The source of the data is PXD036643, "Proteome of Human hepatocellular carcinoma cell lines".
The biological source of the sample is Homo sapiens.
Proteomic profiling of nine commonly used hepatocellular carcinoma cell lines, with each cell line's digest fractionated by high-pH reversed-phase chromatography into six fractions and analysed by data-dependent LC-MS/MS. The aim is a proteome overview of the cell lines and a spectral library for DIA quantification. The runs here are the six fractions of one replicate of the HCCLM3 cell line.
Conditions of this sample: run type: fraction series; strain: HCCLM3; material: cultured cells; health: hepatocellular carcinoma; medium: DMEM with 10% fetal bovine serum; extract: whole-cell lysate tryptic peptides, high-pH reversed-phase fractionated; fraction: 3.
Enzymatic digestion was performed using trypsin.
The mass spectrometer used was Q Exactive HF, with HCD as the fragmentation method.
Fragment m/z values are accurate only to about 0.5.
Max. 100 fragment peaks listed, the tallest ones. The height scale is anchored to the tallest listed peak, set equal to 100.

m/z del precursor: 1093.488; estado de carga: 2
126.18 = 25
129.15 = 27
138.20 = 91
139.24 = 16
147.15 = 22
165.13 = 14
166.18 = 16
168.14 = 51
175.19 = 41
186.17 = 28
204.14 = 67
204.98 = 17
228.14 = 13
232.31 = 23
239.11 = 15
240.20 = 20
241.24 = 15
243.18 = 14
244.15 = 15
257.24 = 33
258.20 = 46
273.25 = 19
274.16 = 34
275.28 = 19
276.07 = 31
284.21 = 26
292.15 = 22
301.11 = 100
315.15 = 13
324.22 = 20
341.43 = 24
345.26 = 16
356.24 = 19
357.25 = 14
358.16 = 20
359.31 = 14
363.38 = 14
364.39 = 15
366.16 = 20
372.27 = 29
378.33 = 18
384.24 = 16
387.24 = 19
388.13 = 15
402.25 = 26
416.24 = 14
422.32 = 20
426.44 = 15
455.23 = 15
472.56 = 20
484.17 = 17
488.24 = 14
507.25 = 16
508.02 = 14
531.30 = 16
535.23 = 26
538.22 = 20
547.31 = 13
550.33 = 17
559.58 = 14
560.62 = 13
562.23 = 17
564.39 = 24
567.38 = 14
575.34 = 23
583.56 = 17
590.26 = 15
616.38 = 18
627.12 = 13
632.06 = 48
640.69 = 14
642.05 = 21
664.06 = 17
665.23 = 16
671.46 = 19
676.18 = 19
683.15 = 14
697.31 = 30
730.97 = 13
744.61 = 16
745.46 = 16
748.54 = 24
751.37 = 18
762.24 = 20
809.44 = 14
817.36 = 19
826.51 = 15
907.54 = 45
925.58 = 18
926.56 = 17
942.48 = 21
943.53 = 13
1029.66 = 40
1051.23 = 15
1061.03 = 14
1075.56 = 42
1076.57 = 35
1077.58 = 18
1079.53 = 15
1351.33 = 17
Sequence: YHTC[Carbamidomethyl]HNEHSNLEELFQK [confident, 99%]
Modified residues: carbamidomethylation on C4 | Calculated monoisotopic mass: 2184.9647 Da | Matched intensity: 15% | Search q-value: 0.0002 | Protein: Transmembrane protein 87B (TMEM87B, Q96K49) | Location: 95-111 | Taxon: Homo sapiens | Precursor neutral mass: 2184.961 Da | Order not shown by the fragments: Y1-H2, H5-E7, S9-E13, F15-Q16
Peak annotations: 147.15 = y1+; 257.24 = y2-H2O+; 273.25 = a2+; 301.11 = b2+; 384.24 = b3-H2O+; 402.25 = b3+; 422.32 = y3+; 535.23 = y4+; 562.23 = b4+; 942.48 = b7+; 943.53 = b7+ isotope; 1079.53 = b8+